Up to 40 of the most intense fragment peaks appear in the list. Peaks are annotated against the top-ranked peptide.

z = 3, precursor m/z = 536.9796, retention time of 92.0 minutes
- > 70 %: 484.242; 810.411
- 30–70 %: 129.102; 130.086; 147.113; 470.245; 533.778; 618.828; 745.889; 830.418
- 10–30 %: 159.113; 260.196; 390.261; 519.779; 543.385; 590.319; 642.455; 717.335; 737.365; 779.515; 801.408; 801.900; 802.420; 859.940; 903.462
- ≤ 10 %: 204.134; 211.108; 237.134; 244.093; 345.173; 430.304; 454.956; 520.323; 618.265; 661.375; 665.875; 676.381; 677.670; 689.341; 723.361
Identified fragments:
- y1-H2O, 129.10
- y1-NH3, 130.09
- y1, 147.11
- internal-HV, 237.13
- y2, 260.20
- y7++, 390.26
- y4, 430.30
- y12+++, 454.96
- b8++, 484.24
- b9++, 533.78
- y5, 543.39
- b10++, 590.32
- b5, 618.27
- b11++, 618.83
- y6, 642.46
- a6, 689.34
- b6, 717.34
- y7, 779.52
- a7, 802.42
- b7, 830.42
Possible identities:
  MDRQSVLHVLGILK - 99%
PTMs: none | Theoretical neutral mass: 1607.9181 Da | Explained intensity: 65% | Neutral mass: 1607.917 Da | Residues the ladder does not order: M1-D2, R3-S5

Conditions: Digestion was done with trypsin. Acquisition details: instrument Orbitrap Exploris 480, fragmentation HCD.